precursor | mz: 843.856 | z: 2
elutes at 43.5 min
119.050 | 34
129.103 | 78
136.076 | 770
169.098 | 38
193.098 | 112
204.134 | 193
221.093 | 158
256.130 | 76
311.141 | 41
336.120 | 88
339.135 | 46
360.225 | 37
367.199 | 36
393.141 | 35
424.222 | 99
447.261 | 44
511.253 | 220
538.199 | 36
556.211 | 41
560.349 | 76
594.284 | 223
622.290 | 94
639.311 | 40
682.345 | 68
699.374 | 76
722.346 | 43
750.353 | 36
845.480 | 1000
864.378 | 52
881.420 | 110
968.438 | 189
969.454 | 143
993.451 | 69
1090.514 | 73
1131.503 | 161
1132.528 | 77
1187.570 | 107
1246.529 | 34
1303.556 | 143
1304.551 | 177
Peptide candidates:
#1 YGYGDYSNQQSGYGK (99%)
Molecular formula: C74H99N19O27
Protein match: Heterogeneous nuclear ribonucleoprotein D0 (HNRNPD, Q14103)
Precursor neutral mass: 1685.697 Da
Stretches of unproven order: Y1-G2, N8-Q9, G14-K15
Annotated peaks:
119.050 | 34 = unassigned
129.103 | 78 = y1-H2O
136.076 | 770 = imm. Y
169.098 | 38 = unassigned
193.098 | 112 = a2
204.134 | 193 = y2
221.093 | 158 = b2
256.130 | 76 = unassigned
311.141 | 41 = unassigned
336.120 | 88 = int YGD
339.135 | 46 = unassigned
360.225 | 37 = unassigned
367.199 | 36 = y3
393.141 | 35 = int GYGD
424.222 | 99 = y4
447.261 | 44 = unassigned
511.253 | 220 = y5
538.199 | 36 = b5-H2O
556.211 | 41 = b5
560.349 | 76 = unassigned
594.284 | 223 = unassigned
622.290 | 94 = y6-NH3
639.311 | 40 = y6
682.345 | 68 = unassigned
699.374 | 76 = unassigned
722.346 | 43 = unassigned
750.353 | 36 = y7-NH3
845.480 | 1000 = unassigned
864.378 | 52 = y8-NH3
881.420 | 110 = y8
968.438 | 189 = y9
969.454 | 143 = unassigned
993.451 | 69 = unassigned
1090.514 | 73 = unassigned
1131.503 | 161 = y10
1132.528 | 77 = unassigned
1187.570 | 107 = unassigned
1246.529 | 34 = y11
1303.556 | 143 = y12
1304.551 | 177 = y12 M+1

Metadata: The material is from Homo sapiens. Conditions of this sample: strain: COLO320. Fragmentation | HCD.